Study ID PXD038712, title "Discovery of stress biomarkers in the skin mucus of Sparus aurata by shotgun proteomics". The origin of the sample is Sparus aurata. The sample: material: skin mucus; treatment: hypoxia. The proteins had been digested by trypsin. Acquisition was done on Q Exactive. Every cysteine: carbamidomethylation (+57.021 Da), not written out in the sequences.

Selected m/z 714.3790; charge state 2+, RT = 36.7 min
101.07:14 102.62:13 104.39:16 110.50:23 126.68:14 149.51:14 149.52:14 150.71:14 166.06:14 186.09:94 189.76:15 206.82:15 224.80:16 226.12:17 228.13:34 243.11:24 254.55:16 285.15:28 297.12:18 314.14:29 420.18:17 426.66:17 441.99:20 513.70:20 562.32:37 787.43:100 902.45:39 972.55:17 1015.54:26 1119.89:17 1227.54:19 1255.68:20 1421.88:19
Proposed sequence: GQVQLDPQTVQSK, probability 0.99
Mods: none
Theoretical neutral mass: 1426.7416 Da
Error: +1.3 ppm
Bond coverage: 6 of 12
Peak assignments: immonium Q (101.07), b2 (186.09), int(PQ) (226.12), int(QV) (228.13), b3 (285.15), y5 (562.32), y7 (787.43), y8 (902.45), y9 (1015.54)